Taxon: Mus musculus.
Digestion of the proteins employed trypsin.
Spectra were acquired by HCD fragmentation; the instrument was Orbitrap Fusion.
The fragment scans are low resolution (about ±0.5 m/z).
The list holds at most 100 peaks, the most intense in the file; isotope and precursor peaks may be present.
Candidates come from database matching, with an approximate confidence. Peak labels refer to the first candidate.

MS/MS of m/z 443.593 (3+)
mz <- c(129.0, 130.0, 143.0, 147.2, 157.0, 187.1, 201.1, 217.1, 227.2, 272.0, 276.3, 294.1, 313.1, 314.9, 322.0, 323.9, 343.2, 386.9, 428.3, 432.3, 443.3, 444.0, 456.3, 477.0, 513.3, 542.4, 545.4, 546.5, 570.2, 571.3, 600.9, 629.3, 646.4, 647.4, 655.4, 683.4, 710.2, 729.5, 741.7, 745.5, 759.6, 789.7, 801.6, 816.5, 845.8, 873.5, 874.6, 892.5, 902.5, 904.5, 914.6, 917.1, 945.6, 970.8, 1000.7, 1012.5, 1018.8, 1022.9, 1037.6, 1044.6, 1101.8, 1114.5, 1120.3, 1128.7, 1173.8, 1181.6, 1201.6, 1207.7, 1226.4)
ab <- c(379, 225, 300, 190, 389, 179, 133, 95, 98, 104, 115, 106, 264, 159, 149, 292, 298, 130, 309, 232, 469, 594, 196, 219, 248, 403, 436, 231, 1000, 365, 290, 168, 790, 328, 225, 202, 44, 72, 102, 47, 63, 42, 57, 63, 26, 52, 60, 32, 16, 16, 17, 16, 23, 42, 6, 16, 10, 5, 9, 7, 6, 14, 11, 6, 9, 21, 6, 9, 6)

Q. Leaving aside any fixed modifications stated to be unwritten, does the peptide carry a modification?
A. No modifications to list.

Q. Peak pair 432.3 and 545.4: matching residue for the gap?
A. Observed difference: 113.1. Matching residue: leucine or isoleucine (L/I). Residue mass: 113.1.

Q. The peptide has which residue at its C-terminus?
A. Lysine, symbol K.

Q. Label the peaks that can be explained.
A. 147.2: y_1, 276.3: y_2, 432.3: y_3, 545.4: y_4, 646.4: y_5, 759.6: y_6, 816.5: y_7, 873.5: y_8, 343.2: b_3, 456.3: b_4, 513.3: b_5, 570.2: b_6, 683.4: b_7, 655.4: a_7, 129.0: a_1 or y_1-18, 323.9: y_5^2+ or y_9-18^3+, 428.3: a_4 or y_8-18^2+, 571.3: b_6 M+1, 647.4: y_5 M+1

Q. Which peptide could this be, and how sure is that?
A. REGLGGLTLREK, probability 99%

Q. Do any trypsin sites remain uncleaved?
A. 2 missed: after R1 and R10.